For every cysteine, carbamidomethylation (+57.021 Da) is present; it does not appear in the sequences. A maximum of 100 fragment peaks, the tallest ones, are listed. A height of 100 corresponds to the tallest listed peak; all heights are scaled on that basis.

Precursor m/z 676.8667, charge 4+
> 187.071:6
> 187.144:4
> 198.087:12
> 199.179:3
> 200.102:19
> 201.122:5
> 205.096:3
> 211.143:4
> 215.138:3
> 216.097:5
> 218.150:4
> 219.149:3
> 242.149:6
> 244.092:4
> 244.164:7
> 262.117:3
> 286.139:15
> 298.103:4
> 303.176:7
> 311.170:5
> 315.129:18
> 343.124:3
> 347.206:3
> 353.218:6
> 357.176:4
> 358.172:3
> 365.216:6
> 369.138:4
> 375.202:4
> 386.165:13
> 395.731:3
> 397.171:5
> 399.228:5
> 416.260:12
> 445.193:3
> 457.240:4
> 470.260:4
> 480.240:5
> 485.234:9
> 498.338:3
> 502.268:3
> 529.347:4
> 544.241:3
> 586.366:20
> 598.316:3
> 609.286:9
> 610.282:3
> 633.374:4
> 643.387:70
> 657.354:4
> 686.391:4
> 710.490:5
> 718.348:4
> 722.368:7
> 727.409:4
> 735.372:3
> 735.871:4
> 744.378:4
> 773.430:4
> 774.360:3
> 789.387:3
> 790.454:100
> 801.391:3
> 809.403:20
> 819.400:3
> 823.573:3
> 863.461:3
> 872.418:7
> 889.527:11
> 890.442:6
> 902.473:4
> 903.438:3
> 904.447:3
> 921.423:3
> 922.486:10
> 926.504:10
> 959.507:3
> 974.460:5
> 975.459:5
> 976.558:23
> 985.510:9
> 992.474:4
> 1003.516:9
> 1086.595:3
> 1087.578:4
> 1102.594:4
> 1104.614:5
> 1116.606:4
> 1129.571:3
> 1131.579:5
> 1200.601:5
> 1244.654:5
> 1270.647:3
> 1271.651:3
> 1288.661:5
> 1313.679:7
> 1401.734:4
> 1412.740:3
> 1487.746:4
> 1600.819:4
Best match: AQDAVLATRPFSETLQSVFGGLIQR (prob. 99%)
Modifications: none
Formula: C120H194N34O37
Intensity explained: 61%
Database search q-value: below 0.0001
Organism: Phaeodactylum tricornutum
Order taken from the database: A1-Q2, A7-R9, P10-T14, Q24-R25
Ion assignments: int DA = 187.071, int TL-CO = 187.144, int QS-H2O = 198.087, b2 = 200.102, int FG = 205.096, int TL = 215.138, int QS = 216.097, int LQ = 242.149, int QD = 244.092, int FGG = 262.117, int DAV = 286.139, b3-NH3 = 298.103, y2 = 303.176, b3 = 315.129, a4 = 358.172, b4-NH3 = 369.138, int FGGL = 375.202, b4 = 386.165, y7 2+ = 395.731, y3 = 416.260, a5 = 457.240, b5 = 485.234, y4 = 529.347, y5 = 586.366, b6 = 598.316, y6 = 643.387, b14-H2O 2+ = 735.372, b14-NH3 2+ = 735.871, b14 2+ = 744.378, y7-NH3 = 773.430, y7 = 790.454, y8 = 889.527, b9 = 926.504, y17-NH3 2+ = 959.507, y9 = 976.558, y10-H2O = 1086.595, y10-NH3 = 1087.578, y10 = 1104.614, y23-NH3 2+ = 1244.654, b14 = 1487.746, b15 = 1600.819
Likely co-fragmented peptide: TGTLTNGEFALLSLEDFAK/3 at m/z 676.35, with y2 = 218.150, y3 = 365.216, y4 = 480.240, y5 = 609.286, y6 = 722.368, b8 = 774.360, y7 = 809.403, b9 = 921.423, y8 = 922.486

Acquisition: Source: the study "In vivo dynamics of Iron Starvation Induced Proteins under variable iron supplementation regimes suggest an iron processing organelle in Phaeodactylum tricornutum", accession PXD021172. Species sampled: Phaeodactylum tricornutum. Sample conditions: material: cells. Digestion was done with trypsin. Tandem mass spectra were obtained on Q Exactive Plus.